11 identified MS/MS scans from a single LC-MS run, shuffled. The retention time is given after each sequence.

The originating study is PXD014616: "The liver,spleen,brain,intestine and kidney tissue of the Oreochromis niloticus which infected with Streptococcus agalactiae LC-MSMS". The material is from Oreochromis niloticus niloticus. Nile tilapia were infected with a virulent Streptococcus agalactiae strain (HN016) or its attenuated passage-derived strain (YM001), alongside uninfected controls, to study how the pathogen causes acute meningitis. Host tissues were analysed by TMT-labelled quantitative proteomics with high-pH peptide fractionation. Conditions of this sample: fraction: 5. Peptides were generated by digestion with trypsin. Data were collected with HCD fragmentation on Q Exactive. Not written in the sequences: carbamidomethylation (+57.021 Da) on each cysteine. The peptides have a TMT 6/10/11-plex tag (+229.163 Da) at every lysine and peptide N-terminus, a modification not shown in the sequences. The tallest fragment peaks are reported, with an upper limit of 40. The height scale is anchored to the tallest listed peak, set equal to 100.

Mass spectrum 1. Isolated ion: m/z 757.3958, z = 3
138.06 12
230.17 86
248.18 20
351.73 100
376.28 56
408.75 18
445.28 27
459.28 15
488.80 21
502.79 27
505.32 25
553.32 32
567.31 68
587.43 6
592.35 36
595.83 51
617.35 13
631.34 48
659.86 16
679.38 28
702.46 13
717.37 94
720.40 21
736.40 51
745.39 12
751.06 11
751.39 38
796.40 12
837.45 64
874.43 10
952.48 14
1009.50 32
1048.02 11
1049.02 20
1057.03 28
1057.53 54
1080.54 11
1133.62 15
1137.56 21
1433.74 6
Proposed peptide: KDNTSEGAGDTGSSEK (confidence 0.99)
Annotated peaks:
m/z 230.17: intact tag
m/z 351.73: b2^2+
m/z 376.28: y1
m/z 408.75: b3^2+
m/z 459.28: b4^2+
m/z 502.79: b5^2+
m/z 505.32: y2
m/z 567.31: b6^2+
m/z 587.43: b1
m/z 592.35: y3
m/z 595.83: b7^2+
m/z 631.34: b8^2+
m/z 659.86: b9^2+
m/z 679.38: y4
m/z 702.46: b2
m/z 717.37: b10^2+
m/z 736.40: y5
m/z 751.39: p-H2O^3+
m/z 796.40: b12^2+
m/z 837.45: y6
m/z 874.43: b14-H2O^2+
m/z 952.48: y7
m/z 1009.50: y8
m/z 1080.54: y9
m/z 1133.62: b6
m/z 1137.56: y10
m/z 1433.74: b10
RT: 20.3 min

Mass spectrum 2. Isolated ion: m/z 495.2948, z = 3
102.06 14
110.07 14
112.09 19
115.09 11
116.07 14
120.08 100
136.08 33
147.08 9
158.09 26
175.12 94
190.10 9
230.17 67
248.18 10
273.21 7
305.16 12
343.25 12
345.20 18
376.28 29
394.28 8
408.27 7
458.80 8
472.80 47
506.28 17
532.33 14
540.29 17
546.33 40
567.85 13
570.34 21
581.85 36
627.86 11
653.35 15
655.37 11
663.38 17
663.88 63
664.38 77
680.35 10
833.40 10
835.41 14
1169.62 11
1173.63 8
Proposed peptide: DKLEFAFR (confidence 0.99)
Annotated peaks:
m/z 102.06: immonium E
m/z 112.09: immonium R-NH3
m/z 120.08: immonium F
m/z 158.09: y1-NH3
m/z 175.12: y1
m/z 230.17: intact tag
m/z 305.16: y2-NH3
m/z 345.20: b1
m/z 408.27: b3^2+
m/z 472.80: b4^2+
m/z 540.29: y4
m/z 546.33: b5^2+
m/z 570.34: y7^2+
m/z 581.85: b6^2+
RT: 55.5 min

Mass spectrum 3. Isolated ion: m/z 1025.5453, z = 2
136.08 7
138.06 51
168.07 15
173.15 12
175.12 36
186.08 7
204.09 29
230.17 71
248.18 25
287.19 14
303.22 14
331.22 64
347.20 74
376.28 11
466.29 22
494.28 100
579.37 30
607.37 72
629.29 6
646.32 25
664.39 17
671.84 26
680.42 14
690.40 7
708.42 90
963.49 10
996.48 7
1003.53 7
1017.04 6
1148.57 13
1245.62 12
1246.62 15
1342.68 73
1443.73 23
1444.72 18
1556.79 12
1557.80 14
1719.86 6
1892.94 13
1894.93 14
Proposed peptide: TYITPPGQGFLPSDTAR (confidence 0.99)
Annotated peaks:
m/z 136.08: immonium Y
m/z 175.12: y1
m/z 230.17: intact tag
m/z 303.22: a1
m/z 331.22: b1
m/z 347.20: y3
m/z 466.29: a2
m/z 494.28: b2
m/z 579.37: a3
m/z 607.37: b3
m/z 629.29: y6-NH3
m/z 646.32: y6
m/z 671.84: y13^2+
m/z 680.42: a4
m/z 690.40: b4-H2O
m/z 708.42: b4
m/z 963.49: y9
m/z 1148.57: y11
m/z 1245.62: y12
m/z 1246.62: y12 M+1
m/z 1342.68: y13
m/z 1443.73: y14
m/z 1719.86: y16
RT: 65.6 min

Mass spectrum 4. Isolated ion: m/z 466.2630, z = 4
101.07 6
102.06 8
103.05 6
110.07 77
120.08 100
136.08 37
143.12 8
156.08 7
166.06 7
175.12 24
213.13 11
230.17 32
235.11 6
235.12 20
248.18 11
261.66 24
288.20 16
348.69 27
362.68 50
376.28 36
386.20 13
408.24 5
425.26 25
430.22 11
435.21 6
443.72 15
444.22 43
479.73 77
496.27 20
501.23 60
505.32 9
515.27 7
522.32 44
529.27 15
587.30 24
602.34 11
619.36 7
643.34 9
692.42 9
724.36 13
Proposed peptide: NQDHYAVLGLPHLR (confidence 0.99)
Annotated peaks:
m/z 101.07: immonium Q
m/z 110.07: immonium H
m/z 136.08: immonium Y
m/z 175.12: y1
m/z 213.13: y3^2+
m/z 230.17: intact tag
m/z 235.11: int(YA)
m/z 235.12: int(PH)
m/z 261.66: y4^2+
m/z 288.20: y2
m/z 362.68: b4^2+
m/z 408.24: y3-NH3
m/z 425.26: y3
m/z 435.21: b5-H2O^2+
m/z 444.22: b5^2+
m/z 479.73: b6^2+
m/z 522.32: y4
m/z 529.27: b7^2+
m/z 587.30: b3
m/z 692.42: y6
m/z 724.36: b4
RT: 48.2 min

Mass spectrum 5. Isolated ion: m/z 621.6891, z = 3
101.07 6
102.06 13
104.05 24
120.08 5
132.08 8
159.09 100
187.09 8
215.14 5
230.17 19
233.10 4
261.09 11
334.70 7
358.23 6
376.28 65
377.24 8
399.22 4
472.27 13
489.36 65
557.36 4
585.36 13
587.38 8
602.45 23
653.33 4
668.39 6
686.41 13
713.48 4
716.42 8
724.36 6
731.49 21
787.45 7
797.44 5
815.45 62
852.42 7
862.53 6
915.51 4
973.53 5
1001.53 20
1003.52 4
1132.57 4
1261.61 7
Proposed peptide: QNLTEWMEILK (confidence 0.99)
Annotated peaks:
m/z 101.07: immonium Q
m/z 102.06: immonium E
m/z 104.05: immonium M
m/z 159.09: immonium W
m/z 215.14: int(LT)
m/z 230.17: intact tag
m/z 233.10: int(ME-CO)
m/z 261.09: int(ME)
m/z 358.23: b1
m/z 376.28: y1
m/z 472.27: b2
m/z 489.36: y2
m/z 557.36: a3
m/z 585.36: b3
m/z 602.45: y3
m/z 668.39: b4-H2O
m/z 686.41: b4
m/z 713.48: y4-H2O
m/z 731.49: y4
m/z 787.45: a5
m/z 797.44: b5-H2O
m/z 815.45: b5
m/z 862.53: y5
m/z 973.53: a6
m/z 1001.53: b6
m/z 1132.57: b7
m/z 1261.61: b8
RT: 88.3 min

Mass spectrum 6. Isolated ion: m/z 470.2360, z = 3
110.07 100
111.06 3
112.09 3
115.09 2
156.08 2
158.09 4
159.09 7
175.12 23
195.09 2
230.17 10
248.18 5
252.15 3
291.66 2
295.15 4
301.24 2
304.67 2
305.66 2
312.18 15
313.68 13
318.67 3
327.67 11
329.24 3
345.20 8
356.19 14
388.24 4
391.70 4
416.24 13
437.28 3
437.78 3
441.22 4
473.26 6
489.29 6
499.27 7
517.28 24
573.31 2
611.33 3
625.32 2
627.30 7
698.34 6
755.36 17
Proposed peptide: DATHGAWEHR (confidence 0.99)
Annotated peaks:
m/z 110.07: immonium H
m/z 112.09: immonium R-NH3
m/z 158.09: y1-NH3
m/z 159.09: immonium W
m/z 175.12: y1
m/z 195.09: int(HG)
m/z 230.17: intact tag
m/z 295.15: y2-NH3
m/z 312.18: y2
m/z 318.67: b4-H2O^2+
m/z 327.67: b4^2+
m/z 345.20: b1
m/z 356.19: b5^2+
m/z 388.24: a2
m/z 391.70: b6^2+
m/z 416.24: b2
m/z 441.22: y3
m/z 489.29: a3
m/z 499.27: b3-H2O
m/z 517.28: b3
m/z 627.30: y4
m/z 698.34: y5
m/z 755.36: y6
RT: 15.9 min

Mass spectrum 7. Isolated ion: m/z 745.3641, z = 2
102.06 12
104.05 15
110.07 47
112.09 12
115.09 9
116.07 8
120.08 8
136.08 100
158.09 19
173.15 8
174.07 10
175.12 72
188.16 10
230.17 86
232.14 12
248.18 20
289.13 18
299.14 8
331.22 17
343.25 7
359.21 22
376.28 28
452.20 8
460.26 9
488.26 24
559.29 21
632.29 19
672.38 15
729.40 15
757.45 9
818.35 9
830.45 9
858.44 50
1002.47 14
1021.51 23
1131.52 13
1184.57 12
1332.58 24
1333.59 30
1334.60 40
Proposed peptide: EEALGEYYMR (confidence 0.99)
Annotated peaks:
m/z 102.06: immonium E
m/z 104.05: immonium M
m/z 112.09: immonium R-NH3
m/z 136.08: immonium Y
m/z 158.09: y1-NH3
m/z 175.12: y1
m/z 230.17: intact tag
m/z 289.13: y2-NH3
m/z 331.22: a1
m/z 359.21: b1
m/z 452.20: y3-NH3
m/z 460.26: a2
m/z 488.26: b2
m/z 559.29: b3
m/z 632.29: y4
m/z 672.38: b4
m/z 729.40: b5
m/z 818.35: y6
m/z 830.45: a6
m/z 858.44: b6
m/z 1002.47: y8
m/z 1021.51: b7
m/z 1131.52: y9
m/z 1184.57: b8
RT: 54.0 min

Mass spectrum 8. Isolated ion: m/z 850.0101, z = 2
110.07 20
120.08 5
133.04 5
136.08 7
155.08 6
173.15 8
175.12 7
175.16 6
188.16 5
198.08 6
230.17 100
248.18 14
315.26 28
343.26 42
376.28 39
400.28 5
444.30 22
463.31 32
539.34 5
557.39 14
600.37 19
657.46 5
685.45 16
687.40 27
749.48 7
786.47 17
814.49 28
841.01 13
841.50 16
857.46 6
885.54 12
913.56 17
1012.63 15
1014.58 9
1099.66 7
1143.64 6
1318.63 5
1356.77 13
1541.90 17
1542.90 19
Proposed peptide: ITLQEVVSHSK (confidence 0.99)
Annotated peaks:
m/z 110.07: immonium H
m/z 230.17: intact tag
m/z 315.26: a1
m/z 343.26: b1
m/z 376.28: y1
m/z 444.30: b2
m/z 463.31: y2
m/z 557.39: b3
m/z 600.37: y3
m/z 657.46: a4
m/z 685.45: b4
m/z 687.40: y4
m/z 786.47: y5
m/z 814.49: b5
m/z 841.01: p-H2O^2+
m/z 841.50: p-NH3^2+
m/z 885.54: y6
m/z 913.56: b6
m/z 1012.63: b7
m/z 1014.58: y7
m/z 1099.66: b8
m/z 1356.77: y10
RT: 55.3 min

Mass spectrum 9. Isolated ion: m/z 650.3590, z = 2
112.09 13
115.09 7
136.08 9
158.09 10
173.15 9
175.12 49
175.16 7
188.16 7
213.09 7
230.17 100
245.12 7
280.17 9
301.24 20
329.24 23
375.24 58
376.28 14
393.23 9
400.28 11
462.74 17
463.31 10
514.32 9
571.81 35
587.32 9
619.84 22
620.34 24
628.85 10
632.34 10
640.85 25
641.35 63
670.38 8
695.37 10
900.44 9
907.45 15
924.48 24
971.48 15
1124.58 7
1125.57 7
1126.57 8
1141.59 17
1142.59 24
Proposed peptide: VANYCSK (confidence 0.90)
Annotated peaks:
m/z 136.08: immonium Y
m/z 230.17: intact tag
m/z 301.24: a1
m/z 329.24: b1
m/z 376.28: y1
m/z 400.28: b2
m/z 463.31: y2
m/z 514.32: b3
m/z 900.44: y5
m/z 971.48: y6
RT: 32.6 min

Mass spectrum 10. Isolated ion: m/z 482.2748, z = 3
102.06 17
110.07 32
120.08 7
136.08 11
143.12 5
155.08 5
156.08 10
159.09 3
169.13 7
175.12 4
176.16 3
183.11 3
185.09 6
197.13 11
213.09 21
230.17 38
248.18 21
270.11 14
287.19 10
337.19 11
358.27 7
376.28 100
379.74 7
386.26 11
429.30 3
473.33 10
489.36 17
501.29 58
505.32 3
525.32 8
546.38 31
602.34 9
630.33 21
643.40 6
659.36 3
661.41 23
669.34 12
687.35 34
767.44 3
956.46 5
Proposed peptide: GVDEGPDGLK (confidence 0.99)
Annotated peaks:
m/z 102.06: immonium E
m/z 155.08: int(GP)
m/z 185.09: int(PD-CO)
m/z 213.09: int(PD)
m/z 230.17: intact tag
m/z 270.11: int(GPD)
m/z 287.19: b1
m/z 358.27: a2
m/z 376.28: y1
m/z 379.74: y5^2+
m/z 386.26: b2
m/z 489.36: y2
m/z 501.29: b3
m/z 546.38: y3
m/z 602.34: a4
m/z 630.33: b4
m/z 643.40: y4-H2O
m/z 659.36: a5
m/z 661.41: y4
m/z 669.34: b5-H2O
m/z 687.35: b5
m/z 956.46: b8
RT: 41.0 min

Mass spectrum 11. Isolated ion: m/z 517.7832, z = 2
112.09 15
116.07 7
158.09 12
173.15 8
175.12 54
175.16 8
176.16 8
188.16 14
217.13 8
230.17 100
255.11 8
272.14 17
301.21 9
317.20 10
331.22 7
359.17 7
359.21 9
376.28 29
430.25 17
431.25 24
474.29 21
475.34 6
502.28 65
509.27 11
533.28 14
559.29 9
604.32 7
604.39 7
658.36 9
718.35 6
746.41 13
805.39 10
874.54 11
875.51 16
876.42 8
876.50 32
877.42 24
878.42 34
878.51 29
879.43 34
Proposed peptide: SNAPFNR (confidence 0.98)
Annotated peaks:
m/z 112.09: immonium R-NH3
m/z 158.09: y1-NH3
m/z 175.12: y1
m/z 230.17: intact tag
m/z 272.14: y2-NH3
m/z 317.20: b1
m/z 359.17: int(PFN)
m/z 431.25: b2
m/z 474.29: a3
m/z 502.28: b3
m/z 509.27: p-NH3^2+
m/z 533.28: y4
m/z 604.32: y5
m/z 746.41: b5
RT: 22.4 min